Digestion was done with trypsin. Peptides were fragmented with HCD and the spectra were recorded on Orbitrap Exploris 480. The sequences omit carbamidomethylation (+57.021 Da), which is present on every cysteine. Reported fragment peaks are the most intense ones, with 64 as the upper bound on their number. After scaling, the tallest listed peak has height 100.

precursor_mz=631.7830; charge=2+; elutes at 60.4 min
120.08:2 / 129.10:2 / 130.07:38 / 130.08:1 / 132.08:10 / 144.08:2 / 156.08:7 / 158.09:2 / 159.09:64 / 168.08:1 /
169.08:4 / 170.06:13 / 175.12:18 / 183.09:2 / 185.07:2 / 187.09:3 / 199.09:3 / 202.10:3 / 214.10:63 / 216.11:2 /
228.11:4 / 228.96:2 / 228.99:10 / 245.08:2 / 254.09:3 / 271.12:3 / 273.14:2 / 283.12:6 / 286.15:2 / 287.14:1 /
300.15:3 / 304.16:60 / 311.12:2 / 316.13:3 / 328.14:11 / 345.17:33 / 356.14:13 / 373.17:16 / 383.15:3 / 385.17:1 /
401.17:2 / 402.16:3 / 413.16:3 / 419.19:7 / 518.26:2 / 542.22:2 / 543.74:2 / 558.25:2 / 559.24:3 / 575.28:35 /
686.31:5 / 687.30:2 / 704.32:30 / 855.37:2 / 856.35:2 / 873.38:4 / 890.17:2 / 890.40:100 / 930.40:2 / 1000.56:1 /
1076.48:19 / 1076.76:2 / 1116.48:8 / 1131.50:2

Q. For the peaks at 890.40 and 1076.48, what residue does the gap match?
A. gap=186.08; residue=tryptophan (W); residue mass=186.08

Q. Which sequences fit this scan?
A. WWWEQGNKE (prob. 98%)

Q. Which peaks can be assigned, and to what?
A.
- 890.40: y7
- 159.09: imm(W)
- 575.28: y5
- 345.17: a2
- 704.32: y6
- 1076.48: y8
- 373.17: b2
- 686.31: y6-H2O
- 559.24: b3
- 316.13: WE internal
- 856.35: b6-NH3
- 687.30: y6-NH3
- 855.37: b6-H2O

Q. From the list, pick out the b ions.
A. b2 and b3.

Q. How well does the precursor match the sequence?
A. The calculated m/z is 631.7831, so the error is -0.1 ppm.